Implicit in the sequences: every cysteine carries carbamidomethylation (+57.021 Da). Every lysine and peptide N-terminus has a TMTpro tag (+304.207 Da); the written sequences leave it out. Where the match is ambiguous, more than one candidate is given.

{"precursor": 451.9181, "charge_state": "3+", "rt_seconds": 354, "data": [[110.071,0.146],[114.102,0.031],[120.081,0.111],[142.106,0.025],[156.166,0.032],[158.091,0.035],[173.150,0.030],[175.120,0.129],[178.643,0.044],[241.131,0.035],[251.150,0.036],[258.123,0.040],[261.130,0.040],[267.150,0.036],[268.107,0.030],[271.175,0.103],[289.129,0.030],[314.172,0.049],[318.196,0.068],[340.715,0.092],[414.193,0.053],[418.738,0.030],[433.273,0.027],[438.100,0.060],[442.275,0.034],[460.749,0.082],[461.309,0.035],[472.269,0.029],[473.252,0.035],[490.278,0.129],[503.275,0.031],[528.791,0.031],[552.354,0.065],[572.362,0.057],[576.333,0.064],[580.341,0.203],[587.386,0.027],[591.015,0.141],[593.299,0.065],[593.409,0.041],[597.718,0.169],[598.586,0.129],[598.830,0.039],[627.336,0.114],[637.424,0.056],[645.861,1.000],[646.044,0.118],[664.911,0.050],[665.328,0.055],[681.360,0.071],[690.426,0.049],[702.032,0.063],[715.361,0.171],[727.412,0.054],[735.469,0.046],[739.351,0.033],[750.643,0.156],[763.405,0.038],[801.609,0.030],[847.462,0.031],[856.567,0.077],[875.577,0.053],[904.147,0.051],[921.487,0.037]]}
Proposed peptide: QFFHAIMR (confident, 99%)
Mods: only the fixed ones; Molecular formula: C57[13C]7H97N15[15N]2O13S; Theoretical neutral mass: 1352.7348 Da; Precursor error: -1.7 ppm; Protein: ATP-dependent translocase ABCB1 (ABCB1, P08183); Order not shown by the fragments: A5-M7
Annotated peaks: 110.071 (imm. H); 120.081 (imm. F); 158.091 (y1-NH3); 175.120 (y1); 289.129 (y2-NH3); 314.172 (y5²⁺); 433.273 (b1); 472.269 (y4-H2O); 473.252 (y4-NH3); 490.278 (y4); 552.354 (a2); 580.341 (b2); 627.336 (y5); 727.412 (b3); 921.487 (y7)

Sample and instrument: Source species: Homo sapiens. Recorded for this sample: run type: fraction series; material: spinal cord tissue; extract: high-pH reversed-phase peptide fraction; fraction: 28. The proteins were cleaved with trypsin. Precursors were fragmented using HCD; instrument: Orbitrap Astral.